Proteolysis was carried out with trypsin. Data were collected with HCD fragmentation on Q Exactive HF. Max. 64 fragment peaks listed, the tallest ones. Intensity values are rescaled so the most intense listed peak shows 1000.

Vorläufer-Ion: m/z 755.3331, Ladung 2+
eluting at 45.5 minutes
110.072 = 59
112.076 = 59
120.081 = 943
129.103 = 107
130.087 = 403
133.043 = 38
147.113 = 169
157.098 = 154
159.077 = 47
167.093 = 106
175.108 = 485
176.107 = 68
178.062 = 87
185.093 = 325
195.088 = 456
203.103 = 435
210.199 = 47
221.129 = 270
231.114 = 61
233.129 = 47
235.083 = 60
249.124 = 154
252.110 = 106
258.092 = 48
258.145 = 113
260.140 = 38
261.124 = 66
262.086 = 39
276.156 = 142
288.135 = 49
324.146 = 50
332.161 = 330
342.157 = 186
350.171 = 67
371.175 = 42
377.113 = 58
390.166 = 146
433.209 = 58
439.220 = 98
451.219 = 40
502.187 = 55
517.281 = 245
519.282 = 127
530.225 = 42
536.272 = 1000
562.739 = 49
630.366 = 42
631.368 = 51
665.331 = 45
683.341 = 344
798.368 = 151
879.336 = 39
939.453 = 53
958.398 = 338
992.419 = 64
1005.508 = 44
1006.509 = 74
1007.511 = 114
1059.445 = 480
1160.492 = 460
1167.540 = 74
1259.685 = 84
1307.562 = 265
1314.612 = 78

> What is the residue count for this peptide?
Residues: 12.

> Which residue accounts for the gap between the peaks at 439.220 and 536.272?
The gap comes to 97.052. The residue that fits is proline (P), residue mass 97.053.

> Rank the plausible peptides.
* TTFTTC[Carbamidomethyl]DFPYEK, 99%

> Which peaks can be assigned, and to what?
y1	147.113
y2	276.156
y3	439.220
y4	536.272
y5	683.341
y6	798.368
y7	958.398
y8	1059.445
y8^2	530.225
y9	1160.492
y10	1307.562
b2	203.103
b3	350.171
b4	451.219
y1-H2O	129.103
y1-NH3	130.087
y2-H2O	258.145
y5-H2O	665.331
b2-H2O	185.093
b3-H2O	332.161
b4-H2O	433.209
a2	175.108
int(TF-CO)	221.129
int(TF-H2O)	231.114
int(PY-CO)	233.129
int(TF)	249.124
int(PY)	261.124
int(TC[Carbamidomethyl])	262.086
int(TC[Carbamidomethyl]D)	377.113
int(PYE)	390.166
imm. F	120.081
imm. C(cam)	133.043

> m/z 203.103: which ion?
The ion at m/z 203.103 is b2, corresponding to the first 2 residues (TT), charge 1+.

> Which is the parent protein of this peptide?
Coadhesin-like (LOC116298718, A0A6P8I726, Actinia tenebrosa), residues 22 to 33; the same sequence is also encoded elsewhere (other genes: 1).

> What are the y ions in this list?
y1, y2, y3, y4, y5, y6, y7, y8, y9 and y10.

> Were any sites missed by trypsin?
The peptide contains none.